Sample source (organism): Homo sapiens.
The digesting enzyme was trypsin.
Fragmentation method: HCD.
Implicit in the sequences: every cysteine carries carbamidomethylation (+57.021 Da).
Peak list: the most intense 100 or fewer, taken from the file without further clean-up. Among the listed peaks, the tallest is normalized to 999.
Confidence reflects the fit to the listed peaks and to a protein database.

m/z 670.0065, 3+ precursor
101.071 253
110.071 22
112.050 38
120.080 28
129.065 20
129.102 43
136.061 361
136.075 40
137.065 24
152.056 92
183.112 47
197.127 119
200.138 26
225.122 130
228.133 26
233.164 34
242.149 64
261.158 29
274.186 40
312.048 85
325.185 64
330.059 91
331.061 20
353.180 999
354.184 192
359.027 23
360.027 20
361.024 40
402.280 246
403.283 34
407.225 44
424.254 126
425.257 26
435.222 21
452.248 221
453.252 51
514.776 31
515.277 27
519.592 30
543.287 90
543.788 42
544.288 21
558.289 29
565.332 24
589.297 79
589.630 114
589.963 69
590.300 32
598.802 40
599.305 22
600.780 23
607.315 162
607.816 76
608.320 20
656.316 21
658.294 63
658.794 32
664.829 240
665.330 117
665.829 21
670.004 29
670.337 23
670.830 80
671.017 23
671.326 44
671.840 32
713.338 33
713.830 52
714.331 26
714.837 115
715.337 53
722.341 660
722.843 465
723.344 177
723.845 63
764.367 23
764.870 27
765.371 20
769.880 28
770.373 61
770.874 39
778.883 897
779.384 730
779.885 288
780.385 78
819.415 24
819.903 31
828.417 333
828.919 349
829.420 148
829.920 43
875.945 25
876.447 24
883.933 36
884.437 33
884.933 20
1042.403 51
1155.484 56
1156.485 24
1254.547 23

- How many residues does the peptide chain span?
  The peptide has 17 residues.

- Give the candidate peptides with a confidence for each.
  * (pyro)-QLQVLDDQGPEREDVRK: 0.99

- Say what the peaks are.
  402.280: y3 | 514.776: y8 2+ | 543.287: y9 2+ | 607.315: y10 2+ | 664.829: y11 2+ | 722.341: y12 2+ | 778.883: y13 2+ | 828.417: y14 2+ | 225.122: b2 | 353.180: b3 | 452.248: b4 | 565.332: b5 | 129.102: y1-H2O | 598.802: y10-NH3 2+ | 656.316: y11-NH3 2+ | 713.338: y12-H2O 2+ | 713.830: y12-NH3 2+ | 769.880: y13-H2O 2+ | 770.373: y13-NH3 2+ | 819.415: y14-H2O 2+ | 819.903: y14-NH3 2+ | 883.933: y15-NH3 2+ | 435.222: b4-NH3 | 197.127: a2 | 325.185: a3 | 424.254: a4 | 670.004: precursor 3+ | 200.138: int. QV-CO | 228.133: int. QV | 242.149: int. LQ | 101.071: Imm-Q | 354.184: b3 isotope | 403.283: y3 isotope | 425.257: a4 isotope | 453.252: b4 isotope | 515.277: y8 2+ isotope | 543.788: y9 2+ isotope | 544.288: y9 2+ 2nd isotope | 599.305: y10-NH3 2+ isotope | 607.816: y10 2+ isotope | 608.320: y10 2+ 2nd isotope | 665.330: y11 2+ isotope | 665.829: y11 2+ 2nd isotope | 670.337: precursor 3+ isotope | 714.331: y12-NH3 2+ isotope | 722.843: y12 2+ isotope | 723.344: y12 2+ 2nd isotope | 723.845: y12 2+ 3rd isotope | 770.874: y13-NH3 2+ isotope | 779.384: y13 2+ isotope | 779.885: y13 2+ 2nd isotope | 780.385: y13 2+ 3rd isotope | 828.919: y14 2+ isotope | 829.420: y14 2+ 2nd isotope | 829.920: y14 2+ 3rd isotope | 884.437: y15-NH3 2+ isotope | 884.933: y15-NH3 2+ 2nd isotope

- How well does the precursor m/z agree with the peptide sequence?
  Against the calculated m/z of 670.0080, the error is -2.2 ppm.

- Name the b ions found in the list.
  b2, b3, b4 and b5.

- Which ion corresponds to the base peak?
  Peak m/z 353.180 -> b3: the first 3 residues (QLQ), charge 1+.

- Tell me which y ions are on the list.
  y3, y8, y9, y10, y11, y12, y13 and y14.